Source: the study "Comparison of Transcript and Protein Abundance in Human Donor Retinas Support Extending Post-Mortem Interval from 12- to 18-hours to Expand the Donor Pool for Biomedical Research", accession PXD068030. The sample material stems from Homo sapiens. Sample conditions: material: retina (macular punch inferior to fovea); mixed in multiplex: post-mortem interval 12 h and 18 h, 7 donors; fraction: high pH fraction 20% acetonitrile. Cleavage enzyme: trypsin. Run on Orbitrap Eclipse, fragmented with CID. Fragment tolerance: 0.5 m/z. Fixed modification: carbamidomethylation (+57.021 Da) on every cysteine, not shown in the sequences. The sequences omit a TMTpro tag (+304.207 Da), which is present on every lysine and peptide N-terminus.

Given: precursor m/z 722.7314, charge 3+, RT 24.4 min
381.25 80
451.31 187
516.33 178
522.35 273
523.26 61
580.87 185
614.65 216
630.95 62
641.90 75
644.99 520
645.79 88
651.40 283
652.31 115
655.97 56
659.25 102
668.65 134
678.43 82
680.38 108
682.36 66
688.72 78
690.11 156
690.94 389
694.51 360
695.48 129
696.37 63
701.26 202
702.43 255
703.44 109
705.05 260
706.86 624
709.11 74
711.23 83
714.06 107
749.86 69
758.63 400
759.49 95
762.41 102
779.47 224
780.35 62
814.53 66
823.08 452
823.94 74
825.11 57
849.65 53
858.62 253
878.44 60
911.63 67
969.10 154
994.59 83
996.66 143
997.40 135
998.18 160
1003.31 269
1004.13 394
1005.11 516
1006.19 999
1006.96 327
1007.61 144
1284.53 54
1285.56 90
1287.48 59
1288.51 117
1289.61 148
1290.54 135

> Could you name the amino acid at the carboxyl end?
Lysine, symbol K.

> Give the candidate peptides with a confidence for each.
RQQGQEEQVQEAK (confidence 99%)

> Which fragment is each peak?
b8^2 (644.99); b11^2 (823.08); b10^2 (758.63); b9^2 (694.51); y3 (651.40); y2 (522.35); b12^2 (858.62); y4 (779.47); y1 (451.31); b7^2 (580.87); b6^2 (516.33); b8 (1288.51); y3 isotope (652.31); y4-NH3 (762.41); y2 isotope (523.26); y5 (878.44); b12-H2O^2 (849.65)

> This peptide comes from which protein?
Ankyrin-1 (ANK1, P16157), residues 1778 to 1790.